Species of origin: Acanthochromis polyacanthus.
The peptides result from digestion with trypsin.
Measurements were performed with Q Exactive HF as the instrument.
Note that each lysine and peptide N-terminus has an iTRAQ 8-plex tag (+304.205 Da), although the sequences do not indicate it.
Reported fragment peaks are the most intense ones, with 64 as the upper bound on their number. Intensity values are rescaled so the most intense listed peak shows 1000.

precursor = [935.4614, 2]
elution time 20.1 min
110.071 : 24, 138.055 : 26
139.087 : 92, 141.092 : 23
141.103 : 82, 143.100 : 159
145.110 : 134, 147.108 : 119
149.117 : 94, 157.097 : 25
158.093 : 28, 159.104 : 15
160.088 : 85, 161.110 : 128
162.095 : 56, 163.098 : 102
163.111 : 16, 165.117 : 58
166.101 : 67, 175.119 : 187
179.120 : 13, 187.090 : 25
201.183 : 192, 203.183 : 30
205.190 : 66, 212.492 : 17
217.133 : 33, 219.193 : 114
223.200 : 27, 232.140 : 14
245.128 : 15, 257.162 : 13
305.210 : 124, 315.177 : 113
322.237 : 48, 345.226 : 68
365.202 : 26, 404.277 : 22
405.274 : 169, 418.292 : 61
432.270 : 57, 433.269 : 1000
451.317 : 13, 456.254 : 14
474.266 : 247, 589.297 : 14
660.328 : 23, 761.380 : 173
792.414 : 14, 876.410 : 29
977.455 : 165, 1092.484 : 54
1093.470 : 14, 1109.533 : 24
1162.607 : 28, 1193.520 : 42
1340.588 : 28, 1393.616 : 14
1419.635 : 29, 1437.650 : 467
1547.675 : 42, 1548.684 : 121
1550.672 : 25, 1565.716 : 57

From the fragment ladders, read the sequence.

The 2+ precursor at m/z 935.4614 corresponds to a neutral mass of 1868.908 Da.

y series, C-terminal end first, starting from the mass of water plus a proton (19.018):
y1 175.119: +156.101 = R
y3 345.226: +170.107 = possibly A + V, or G + L/I (order not shown)
y4 474.266: +129.040 = E
y5 589.297: +115.031 = D
y6 660.328: +71.031 = A
y7 761.380: +101.052 = T
y8 876.410: +115.030 = D
y9 977.455: +101.045 = T
y10 1092.484: +115.029 = D
y11 1193.520: +101.036 = T
y12 1340.588: +147.068 = F
y13 1437.650: +97.062 = P
From the last y ion up to MH+: 432.27 = Q with the terminal +304.21

b series, read from the N-terminus, starting from a proton (1.007):
b1 433.269: +432.262 = Q with the terminal +304.21
b(n) 1109.533: +676.264 = unidentified residues

These steps get as far as QPFTDTDTADE<gap 170.107>R, leaving the gaps open.

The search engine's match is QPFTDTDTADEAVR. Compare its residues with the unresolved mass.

170.107 Da is AV, whose residues add up to 170.106.
Calculated mass 1868.906 Da; observed 1868.908 Da.

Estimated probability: 0.99
Fragment matches:
  433.269 b1
  1437.650 y13
  474.266 y4
  175.119 y1
  761.380 y7
  405.274 a1
  977.455 y9
  305.210 tag ion
  345.226 y3
  1092.484 y10
  1193.520 y11
  217.133 int(PF-CO)
  1419.635 y13-H2O
  876.410 y8
  1340.588 y12
  158.093 y1-NH3
  1109.533 b7
  660.328 y6
  245.128 int(PF)
  589.297 y5
  456.254 y4-H2O
  257.162 y2-NH3